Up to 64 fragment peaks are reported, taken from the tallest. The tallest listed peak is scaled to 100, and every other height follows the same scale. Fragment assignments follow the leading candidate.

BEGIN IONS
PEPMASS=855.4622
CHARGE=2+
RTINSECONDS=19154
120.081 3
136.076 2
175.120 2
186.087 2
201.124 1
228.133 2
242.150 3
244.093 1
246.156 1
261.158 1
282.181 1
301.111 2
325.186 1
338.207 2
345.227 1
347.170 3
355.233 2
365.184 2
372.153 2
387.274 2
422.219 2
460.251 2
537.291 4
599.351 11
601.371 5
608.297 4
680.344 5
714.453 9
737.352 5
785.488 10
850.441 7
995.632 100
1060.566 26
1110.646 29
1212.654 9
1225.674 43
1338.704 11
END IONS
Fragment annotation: y1 175.12, y2 246.16, y5 601.37, y6 714.45, y7 785.49, y9 995.63, y10 1110.65, y11 1225.67, b3 186.09, b5 372.15, int(GAD) 244.09, int(PLA) 282.18
Best match: AGGADLDDPLAILLEAR - 99%
Calculated mass: 1708.8996 Da
Precursor mass error: +6.0 ppm
Intensity explained: 65%
Backbone bonds with an ion: 10 of 16
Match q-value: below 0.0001
Observed mass: 1708.910 Da
Residues whose order the peaks leave open: A1-G3, A4-D5, P9-L10, L13-E15

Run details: Organisms in this study: Homo sapiens and Toxoplasma gondii RH. Sample details: strain: RH AP2XII-1 mAID / AP2XI-2 mAID; material: infected human foreskin fibroblast cells; genotype: AP2XII-1 and AP2XI-2 conditional double knockdown (auxin-inducible degron); treatment: indole-3-acetic acid (AP2 depletion); time: 48 h; medium: DMEM with 10% fetal bovine serum. The protease used was trypsin. The measurements were made on Q Exactive HF.